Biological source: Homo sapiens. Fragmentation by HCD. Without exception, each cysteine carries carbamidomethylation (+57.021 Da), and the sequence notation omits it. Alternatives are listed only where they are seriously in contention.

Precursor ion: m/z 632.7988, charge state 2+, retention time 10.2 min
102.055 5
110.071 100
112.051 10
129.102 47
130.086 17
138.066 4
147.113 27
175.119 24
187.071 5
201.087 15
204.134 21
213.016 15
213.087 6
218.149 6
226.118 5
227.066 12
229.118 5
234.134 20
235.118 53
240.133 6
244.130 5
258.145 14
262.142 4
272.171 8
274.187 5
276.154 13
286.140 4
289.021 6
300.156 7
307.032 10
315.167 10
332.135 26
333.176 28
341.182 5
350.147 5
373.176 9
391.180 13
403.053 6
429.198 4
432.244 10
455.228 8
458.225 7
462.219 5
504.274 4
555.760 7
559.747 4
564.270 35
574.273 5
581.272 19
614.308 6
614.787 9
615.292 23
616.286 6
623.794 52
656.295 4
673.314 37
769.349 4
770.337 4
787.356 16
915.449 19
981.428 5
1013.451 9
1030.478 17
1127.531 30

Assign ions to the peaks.
- 147.113: y1
- 276.154: y2
- 333.176: y3
- 462.219: y4
- 673.314: y6
- 787.356: y7
- 915.449: y8
- 458.225: y8(2+)
- 1030.478: y9
- 1127.531: y10
- 564.270: y10(2+)
- 235.118: b2
- 350.147: b3
- 559.747: b10(2+)
- 129.102: y1-H2O
- 130.086: y1-NH3
- 258.145: y2-H2O
- 315.167: y3-H2O
- 769.349: y7-H2O
- 770.337: y7-NH3
- 1013.451: y9-NH3
- 555.760: y10-NH3(2+)
- 332.135: b3-H2O
- 574.273: b5-H2O
- 623.794: prec-H2O(2+)
- 187.071: int. EG
- 213.087: int. PD
- 244.130: int. DK
- 341.182: int. PDK
- 102.055: immonium E
- 110.071: immonium H

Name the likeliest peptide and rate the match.
HPDKNPNEGEK
Assignment confidence: 0.99

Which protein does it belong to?
DnaJ homolog subfamily A member 1 (DNAJA1, P31689), residues 34 to 44.

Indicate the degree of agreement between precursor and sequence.
Error in ppm: -1.1 (calculated m/z 632.7995).